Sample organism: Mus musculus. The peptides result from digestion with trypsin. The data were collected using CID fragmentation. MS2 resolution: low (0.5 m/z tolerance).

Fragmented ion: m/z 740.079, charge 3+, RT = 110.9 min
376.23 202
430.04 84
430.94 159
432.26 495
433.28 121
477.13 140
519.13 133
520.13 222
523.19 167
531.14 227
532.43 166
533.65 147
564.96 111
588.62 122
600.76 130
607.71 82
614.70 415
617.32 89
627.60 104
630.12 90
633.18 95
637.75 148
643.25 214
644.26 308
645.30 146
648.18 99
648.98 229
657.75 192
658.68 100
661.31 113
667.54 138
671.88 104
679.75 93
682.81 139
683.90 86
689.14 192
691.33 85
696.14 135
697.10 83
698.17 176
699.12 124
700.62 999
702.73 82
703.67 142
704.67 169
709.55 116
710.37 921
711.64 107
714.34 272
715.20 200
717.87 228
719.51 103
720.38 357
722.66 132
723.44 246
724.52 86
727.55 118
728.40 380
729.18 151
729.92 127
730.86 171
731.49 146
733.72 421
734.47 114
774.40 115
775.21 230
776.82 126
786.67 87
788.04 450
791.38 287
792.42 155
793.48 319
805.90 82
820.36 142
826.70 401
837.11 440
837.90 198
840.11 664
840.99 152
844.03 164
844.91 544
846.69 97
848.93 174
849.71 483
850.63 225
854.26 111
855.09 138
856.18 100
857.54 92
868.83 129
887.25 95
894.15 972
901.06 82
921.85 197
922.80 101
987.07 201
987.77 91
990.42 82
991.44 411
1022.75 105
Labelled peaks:
432.26  y3
531.14  y4
644.26  y5
791.38  y6
731.49  b4
564.96  b8 2+
788.04  b12 2+
844.91  b13 2+
894.15  b14 2+
987.07  b15 2+
1022.75  b16 2+
433.28  y3 M+1
645.30  y5 M+1
792.42  y6 M+1
Plausible peptides:
- [TMT6plex]-TWITNSPVADLFIVWAR: fairly confident
Molecular formula: C103[13C]4H161N24[15N]O26; Protein: Glutaryl-CoA dehydrogenase, mitochondrial (Gcdh, Q60759); Precursor neutral mass: 2217.215 Da; Stretches of unproven order: T1-T4, N5-V8, A9-L11